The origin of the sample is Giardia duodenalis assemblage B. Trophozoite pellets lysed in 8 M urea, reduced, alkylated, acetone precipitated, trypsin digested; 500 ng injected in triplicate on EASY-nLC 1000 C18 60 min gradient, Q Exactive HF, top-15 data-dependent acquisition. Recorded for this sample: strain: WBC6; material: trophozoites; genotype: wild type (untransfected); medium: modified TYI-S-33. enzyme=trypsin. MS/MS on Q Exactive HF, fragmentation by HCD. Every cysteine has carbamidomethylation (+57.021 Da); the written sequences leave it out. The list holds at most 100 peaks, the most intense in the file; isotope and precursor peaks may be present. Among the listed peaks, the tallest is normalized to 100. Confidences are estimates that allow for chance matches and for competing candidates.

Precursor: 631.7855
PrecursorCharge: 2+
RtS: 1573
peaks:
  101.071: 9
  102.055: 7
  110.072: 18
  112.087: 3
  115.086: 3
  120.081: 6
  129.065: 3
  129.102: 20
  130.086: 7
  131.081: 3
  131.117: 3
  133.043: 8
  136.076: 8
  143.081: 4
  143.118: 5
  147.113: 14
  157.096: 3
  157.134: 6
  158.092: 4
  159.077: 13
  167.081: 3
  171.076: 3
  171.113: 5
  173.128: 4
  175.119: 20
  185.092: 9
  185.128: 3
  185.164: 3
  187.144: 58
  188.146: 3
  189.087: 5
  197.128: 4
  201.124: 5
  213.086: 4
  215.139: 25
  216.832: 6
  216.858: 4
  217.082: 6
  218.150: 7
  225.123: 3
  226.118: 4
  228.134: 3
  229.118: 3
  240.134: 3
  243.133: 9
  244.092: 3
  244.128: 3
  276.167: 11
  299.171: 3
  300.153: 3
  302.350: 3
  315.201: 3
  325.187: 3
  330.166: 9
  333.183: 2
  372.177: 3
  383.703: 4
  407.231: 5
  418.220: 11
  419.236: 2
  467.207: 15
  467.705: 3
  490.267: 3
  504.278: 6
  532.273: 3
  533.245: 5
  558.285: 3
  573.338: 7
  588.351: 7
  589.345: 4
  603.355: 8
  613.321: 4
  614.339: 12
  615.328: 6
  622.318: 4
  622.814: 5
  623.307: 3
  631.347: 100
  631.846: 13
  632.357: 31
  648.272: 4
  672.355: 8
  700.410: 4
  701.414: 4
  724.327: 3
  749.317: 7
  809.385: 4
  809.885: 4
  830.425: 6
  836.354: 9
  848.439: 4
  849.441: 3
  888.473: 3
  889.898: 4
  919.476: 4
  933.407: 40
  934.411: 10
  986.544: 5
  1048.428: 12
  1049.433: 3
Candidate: TLDPSTDDGWR [secure]
PTMs: none
Precursor mass error: -0.8 ppm
Bond coverage: 8 of 10
Neutral mass: 1261.556 Da
Order not fixed by the main ion series: T1-L2, G9-W10
Fragment annotation:
- a2, 187.144
- y8, 933.407
- b2, 215.139
- y1, 175.119
- y8²⁺, 467.207
- y9, 1048.428
- y3, 418.220
- y8 M+1, 934.411
- y7, 836.354
- b3, 330.166
- y6, 749.317
- y4, 533.245
- b2-H2O, 197.128
- y5, 648.272
- y1-NH3, 158.092
- a2 M+1, 188.146
- y9 M+1, 1049.433
- y8²⁺ M+1, 467.705
- imm(R-NH3), 112.087